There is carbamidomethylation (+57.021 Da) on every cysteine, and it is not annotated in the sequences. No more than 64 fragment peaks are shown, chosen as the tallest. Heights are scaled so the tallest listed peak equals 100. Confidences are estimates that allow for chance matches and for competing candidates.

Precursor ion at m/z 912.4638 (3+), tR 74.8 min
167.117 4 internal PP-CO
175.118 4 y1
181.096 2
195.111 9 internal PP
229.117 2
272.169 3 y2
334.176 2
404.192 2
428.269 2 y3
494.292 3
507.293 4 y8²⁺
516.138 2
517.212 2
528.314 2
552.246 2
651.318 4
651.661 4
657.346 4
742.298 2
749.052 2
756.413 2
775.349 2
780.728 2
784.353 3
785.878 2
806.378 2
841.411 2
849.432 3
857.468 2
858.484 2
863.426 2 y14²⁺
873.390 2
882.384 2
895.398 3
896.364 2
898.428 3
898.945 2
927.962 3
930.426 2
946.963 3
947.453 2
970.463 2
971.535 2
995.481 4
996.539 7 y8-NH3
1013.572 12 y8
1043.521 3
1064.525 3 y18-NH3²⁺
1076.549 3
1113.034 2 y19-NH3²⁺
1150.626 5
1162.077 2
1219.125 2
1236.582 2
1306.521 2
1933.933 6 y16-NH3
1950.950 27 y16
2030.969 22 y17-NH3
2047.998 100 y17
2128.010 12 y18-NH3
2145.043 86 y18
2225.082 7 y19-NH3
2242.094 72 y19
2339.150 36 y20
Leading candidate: MAPPPPPPPQGVCHCVPVFLERPR - good
Modified residues: only the fixed ones; Formula: C123H191N35O30S3; Theoretical neutral mass: 2734.3658 Da; Cleavages seen: 10 of 23; Source protein: Uncharacterized protein (g.15511, A0A1B6GPT9); Peptide ends: one end was not made by the enzyme

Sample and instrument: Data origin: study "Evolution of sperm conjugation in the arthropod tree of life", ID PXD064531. Recorded for this sample: organism: Cuerna striata; material: spermatostyles (pooled from several males); extract: SDS-PAGE gel slice, in-gel tryptic digest; fraction: gel slice 4. The digest was prepared with trypsin. Tandem mass spectra were obtained on Orbitrap Fusion Lumos.